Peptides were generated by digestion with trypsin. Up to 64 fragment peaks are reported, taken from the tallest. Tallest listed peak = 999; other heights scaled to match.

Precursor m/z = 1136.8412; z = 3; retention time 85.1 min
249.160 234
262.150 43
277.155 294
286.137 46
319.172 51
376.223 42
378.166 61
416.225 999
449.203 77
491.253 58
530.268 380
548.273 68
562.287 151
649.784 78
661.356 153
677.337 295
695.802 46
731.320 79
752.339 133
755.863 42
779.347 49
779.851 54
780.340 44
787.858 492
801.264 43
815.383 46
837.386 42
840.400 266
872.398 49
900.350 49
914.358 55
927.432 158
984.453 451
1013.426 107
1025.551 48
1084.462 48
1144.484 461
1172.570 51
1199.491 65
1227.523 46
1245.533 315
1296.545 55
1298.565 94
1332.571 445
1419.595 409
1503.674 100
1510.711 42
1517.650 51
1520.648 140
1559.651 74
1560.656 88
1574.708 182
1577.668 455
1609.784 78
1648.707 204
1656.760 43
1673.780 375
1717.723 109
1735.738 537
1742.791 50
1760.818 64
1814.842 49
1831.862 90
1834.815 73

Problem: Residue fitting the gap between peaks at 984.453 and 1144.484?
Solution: The two peaks differ by 160.031; this matches cysteine (C) with carbamidomethylation, residue mass 160.031.

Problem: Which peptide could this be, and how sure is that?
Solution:
1. IYVDAVINHM(+15.99)C(+57.02)GNAVSAGTSSTC(+57.02)GSYFNPGSR, high, 99%

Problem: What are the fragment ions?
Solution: 249.160 a2 | 262.150 y2 | 277.155 b2 | 286.137 internal VDA | 319.172 y3 | 376.223 b3 | 378.166 internal YVD | 416.225 y4 | 449.203 internal YVDA | 491.253 b4 | 530.268 y5 | 562.287 b5 | 661.356 b6 | 677.337 y6 | 752.339 b13++ | 779.347 b14-NH3++ | 779.851 b14-NH3++ M+1 | 787.858 b14++ | 837.386 b15++ | 840.400 y7 | 872.398 b16-NH3++ | 927.432 y8 | 984.453 y9 | 1025.551 b9 | 1144.484 y10 | 1172.570 b10 | 1227.523 y11-H2O | 1245.533 y11 | 1332.571 y12 | 1419.595 y13 | 1503.674 b13 | 1510.711 b14-CH4SO | 1520.648 y14 | 1559.651 y15-H2O | 1560.656 y15-H2O M+1 | 1574.708 b14 | 1577.668 y15 | 1609.784 b15-CH4SO | 1648.707 y16 | 1656.760 b15-NH3 | 1673.780 b15 | 1717.723 y17-H2O | 1735.738 y17 | 1742.791 b16-H2O | 1760.818 b16 | 1831.862 b17 | 1834.815 y18

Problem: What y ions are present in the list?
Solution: y2, y3, y4, y5, y6, y7, y8, y9, y10, y11, y12, y13, y14, y15, y16, y17 and y18.

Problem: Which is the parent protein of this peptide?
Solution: Pancreatic alpha-amylase (AMY2A, P04746, Homo sapiens), residues 108 to 139; it is shared, with other genes numbering 1.

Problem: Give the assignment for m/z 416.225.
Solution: The signal at m/z 416.225 is annotated y4: the last 4 residues (PGSR), charge 1+.

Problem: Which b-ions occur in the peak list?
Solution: b2, b3, b4, b5, b6, b9, b10, b13, b14, b15, b16 and b17.